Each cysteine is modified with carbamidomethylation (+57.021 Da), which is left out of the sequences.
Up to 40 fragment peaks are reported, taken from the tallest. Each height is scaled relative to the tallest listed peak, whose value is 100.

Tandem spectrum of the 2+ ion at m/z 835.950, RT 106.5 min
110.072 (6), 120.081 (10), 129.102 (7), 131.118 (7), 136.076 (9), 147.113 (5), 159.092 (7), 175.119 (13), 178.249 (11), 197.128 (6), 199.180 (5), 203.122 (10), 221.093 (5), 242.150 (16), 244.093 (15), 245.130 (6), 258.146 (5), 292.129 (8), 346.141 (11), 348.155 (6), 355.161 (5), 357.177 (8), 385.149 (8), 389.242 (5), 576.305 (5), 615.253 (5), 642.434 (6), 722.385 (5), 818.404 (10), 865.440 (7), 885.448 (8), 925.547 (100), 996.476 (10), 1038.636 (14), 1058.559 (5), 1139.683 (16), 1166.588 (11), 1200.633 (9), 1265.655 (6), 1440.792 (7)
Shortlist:
* MVDWTIPGEAIILGR (firm, 99%)
Mods: none
Elemental formula: C76H123N19O21S
Cleavages seen: 7 of 14
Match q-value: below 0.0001
Observed mass: 1669.885 Da
Peak annotations: y1 at 175.12; y6 at 642.43; y9 at 925.55; y10 at 1038.64; y11 at 1139.68; y13 at 1440.79; b3 at 346.14; a2 at 203.12; int. PGEA at 355.16; imm. W at 159.09

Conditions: Sample: Moorella thermoacetica ATCC 39073. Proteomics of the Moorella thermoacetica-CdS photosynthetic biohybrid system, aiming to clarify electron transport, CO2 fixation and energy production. Experimental condition: strain: ATCC 39073. The protease here was trypsin. Data were collected with HCD fragmentation on Orbitrap Fusion Lumos.